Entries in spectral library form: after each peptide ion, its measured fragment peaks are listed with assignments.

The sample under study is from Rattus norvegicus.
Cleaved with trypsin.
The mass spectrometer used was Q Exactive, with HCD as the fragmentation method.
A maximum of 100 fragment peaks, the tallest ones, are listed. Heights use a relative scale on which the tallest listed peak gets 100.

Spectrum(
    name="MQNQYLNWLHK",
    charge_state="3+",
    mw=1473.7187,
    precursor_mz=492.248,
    mz=np.array([147.112,149.074,155.082,156.077,158.091,159.092,166.061,169.133,170.061,171.114,173.128,175.119,181.060,183.114,187.107,197.129,198.087,199.180,200.140,201.123,209.057,218.151,223.155,225.098,225.122,226.057,226.081,228.135,232.111,234.124,241.082,243.080,243.109,246.181,248.151,249.160,251.150,260.107,260.136,266.161,269.160,273.135,284.172,292.131,300.806,301.129,309.004,317.192,338.180,354.141,362.223,371.167,372.125,374.149,388.229,389.144,391.176,397.257,406.171,413.164,414.212,416.263,431.173,437.225,455.153,472.179,485.219,489.208,500.177,501.309,502.207,517.204,529.347,542.784,548.309,551.271,571.302,583.336,591.289,598.300,620.252,648.246,655.322,661.396,663.341,663.831,665.271,680.351,697.377,708.344,737.366,775.413,776.420,792.467,810.464,834.457,901.520,956.485,973.526,1085.542]),
    rel_int=np.array([43,44,5,13,6,35,8,5,7,7,6,19,10,6,5,8,5,7,7,15,9,7,6,8,4,7,29,9,5,10,6,19,58,12,6,8,32,48,6,42,4,8,100,5,12,12,5,4,5,38,5,9,4,15,11,5,23,27,11,5,15,7,4,9,6,10,10,9,7,6,35,15,6,5,7,8,6,30,6,12,6,8,7,5,10,5,31,20,79,6,4,14,15,6,34,8,6,5,31,6]),
    annotation=["y1","","","","","imm W","","","","","","","","","","","","","int(LN-CO)","","","","int(LH-CO)","","","","","int(LN)","a2","","","b2-NH3","int(QN)","","","","int(LH)","b2","","y2-H2O","","int(NW-CO)","y2","int(QY)","","int(NW)","","","","","","int(QNQ)","","b3","","","","y3","int(NQY)","","int(LNW)","","","","","","","","","","b4","","","y8-NH3^2","","int(NWLH)","","y4","","","","b5-NH3","","","","y10-NH3^2","b5","y5-NH3","y5","","","","","","y6","","","","y7",""]
)
Confidence in the match: 99%

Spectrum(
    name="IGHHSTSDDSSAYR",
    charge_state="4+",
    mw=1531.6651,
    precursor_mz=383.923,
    mz=np.array([141.065,143.118,147.113,155.082,157.061,157.133,158.093,159.077,167.081,171.076,171.112,175.072,175.119,181.061,185.056,185.092,187.144,189.088,195.090,196.144,197.130,199.072,199.180,201.123,203.066,205.064,206.093,207.113,212.103,213.050,213.088,214.155,215.138,224.140,225.098,226.082,226.119,227.102,235.108,237.135,246.128,246.181,247.086,248.160,251.150,262.150,262.632,275.081,275.124,278.153,284.165,304.161,308.171,312.104,312.178,314.137,315.178,321.156,332.148,333.664,338.182,342.179,342.673,351.183,372.223,373.118,375.179,375.235,379.175,392.175,409.220,417.237,418.185,426.221,427.208,428.263,445.231,476.204,492.260,496.253,505.257,514.255,522.267,523.274,524.258,528.208,531.287,532.266,547.259,552.199,561.296,583.285,588.297,596.279,598.281,628.306,652.295,662.278,722.279,837.313]),
    rel_int=np.array([10,8,20,6,8,8,29,5,18,4,7,8,100,10,6,4,32,5,8,17,17,8,4,5,7,4,10,12,5,6,5,18,5,8,5,6,10,4,9,5,7,7,7,5,5,28,6,15,5,6,4,5,6,5,48,10,20,10,9,8,57,6,6,6,12,10,4,8,40,5,56,8,6,7,6,23,5,5,23,32,8,4,4,19,26,6,4,6,12,29,5,4,7,4,4,8,6,14,6,6]),
    annotation=["","a2","","","","","y1-NH3","","","","b2","","y1","","","","","","","","","","","","","","","","","","","","","","","","","","","","","","","","","","","","","","","","b3","","","","","y2-NH3","int(GHH)","","y2","","","","","","","","","","y3","a4","b8^2","","","","b4","","","y4","","b5-H2O","","","","","","b5","","","","y5","","","","","","","",""]
)
Confidence in the match: 99%

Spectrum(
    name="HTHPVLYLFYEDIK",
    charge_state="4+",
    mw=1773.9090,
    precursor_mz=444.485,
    mz=np.array([142.109,147.113,149.045,157.098,159.076,159.091,167.055,175.119,197.128,201.123,209.093,216.139,223.063,225.043,231.113,233.166,242.152,242.187,249.160,260.196,265.119,283.143,286.650,293.113,300.778,300.818,301.503,313.845,314.135,324.987,332.144,341.018,342.998,343.193,355.067,359.028,375.223,376.174,399.160,408.139,424.726,429.088,486.252,504.266,572.292,641.536,667.331,685.372,703.382,790.410,808.779,814.391,848.436,961.524,1221.374]),
    rel_int=np.array([2,7,11,1,2,1,10,3,2,3,1,1,2,5,2,2,1,1,2,8,1,2,2,1,2,3,1,1,3,2,1,13,2,4,1,100,1,2,2,3,1,13,2,3,3,1,8,5,1,3,1,2,4,2,1]),
    annotation=["","y1","","","","","","","","","","","","","","","","y2-H2O","","y2","","","b5^2","","","","","","","","","","","b6^2","","","y3","b3","","int(YED)","b7^2","","y4-H2O","y4","b5","","y5","b6","","","","y6","b7","b8",""]
)
Confidence in the match: 99%

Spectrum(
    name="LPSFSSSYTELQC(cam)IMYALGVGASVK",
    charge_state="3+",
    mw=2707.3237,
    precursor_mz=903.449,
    mz=np.array([147.113,169.134,175.119,183.112,183.149,185.126,197.129,198.087,201.125,207.113,211.145,213.087,213.160,215.139,216.099,217.136,228.135,235.108,242.151,243.097,246.127,246.182,267.118,274.122,289.096,295.110,300.816,311.171,314.208,315.167,333.215,344.193,366.147,376.188,385.156,402.178,404.249,453.234,461.273,471.252,476.728,541.249,560.340,590.296,599.354,607.295,617.360,668.143,705.335,705.831,709.987,718.406,730.445,750.836,761.875,801.483,807.376,834.483,839.373,851.388,869.400,880.431,946.570,952.436,964.545,970.445,1081.476,1095.584,1099.498,1101.484,1132.551,1174.690,1175.701,1194.586,1196.622,1208.678,1209.655,1212.575,1245.708,1246.714,1322.627,1323.656,1340.642,1341.620,1344.770,1345.776,1368.691,1409.673,1410.649,1500.652,1501.678]),
    rel_int=np.array([22,5,17,5,8,6,7,18,6,5,5,7,9,4,6,4,5,9,20,5,15,10,14,15,6,6,13,12,5,5,24,13,7,4,5,7,19,4,50,4,6,10,21,5,5,6,100,5,17,17,4,5,50,10,6,55,7,7,5,7,16,6,5,11,74,12,18,73,54,7,5,9,10,7,5,20,13,25,15,17,8,7,20,14,13,14,19,22,18,13,7]),
    annotation=["y1","","","","a2","int(AL)","","int(GAS-H2O)","","int(SF-CO)","b2","","","","int(GAS)","","int(VGA)","int(SF)","int(LQ)","","int(C(cam)I-CO)","y2","int(MY-CO)","int(C(cam)I)","int(QC(cam))","int(MY)","","","","int(VGAS)","y3","","int(MYA)","","","int(LQC(cam))","y4","","y5","","","","y6","","y7-H2O","","y7","","","","","","y8","","","y9","","","","b8-H2O","b8","","","b9-H2O","y10","b9","b10-H2O","y11","b10","","y21^2","","","b11-H2O","","y12","","b11","","","b12-H2O","","b12","","","","y13","","","b13",""]
)
Confidence in the match: 99%

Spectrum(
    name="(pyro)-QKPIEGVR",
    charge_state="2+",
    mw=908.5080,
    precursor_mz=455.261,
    mz=np.array([145.097,147.113,155.081,155.119,157.134,158.093,166.061,167.081,173.092,175.119,178.134,183.113,183.149,185.128,195.077,196.073,199.181,200.139,201.087,201.122,211.145,212.103,212.680,213.087,213.156,220.115,222.124,223.155,228.136,234.125,240.099,240.133,241.080,251.150,253.093,258.145,260.141,278.153,281.071,283.143,284.126,298.404,300.134,300.809,312.119,331.209,335.698,347.184,348.160,352.114,365.192,369.138,388.670,398.184,419.190,423.153,424.693,425.221,431.193,440.178,441.181,442.179,459.190,460.252,463.211,484.220,496.260,542.276,543.277,545.306,573.335,608.290,613.265,616.342,625.304,626.302,628.342,631.289,641.291,646.331,657.303,658.301,664.348,670.388,683.344,736.335,795.363,865.387,866.402]),
    rel_int=np.array([34,100,31,8,7,11,42,10,23,41,14,6,28,6,10,6,11,36,7,7,9,19,9,9,7,7,13,33,8,26,32,38,7,53,23,6,6,51,10,6,10,7,9,12,12,23,8,15,12,11,13,6,9,38,11,14,10,24,7,19,19,7,22,35,6,7,25,34,60,30,22,13,8,9,9,18,10,10,6,6,37,95,8,95,14,66,11,18,9]),
    annotation=["","","","","","y1-NH3","","","","y1","","","","","","","","","","","","","","","","","b2-H2O","","","","","b2","","","","","","","","","","","","","","y3","y6^2","","","","","","","","","","","","","","","","","y4","","","","","","","y5","","","","","","","","","","","","","y6","","","","",""]
)
Confidence in the match: 99%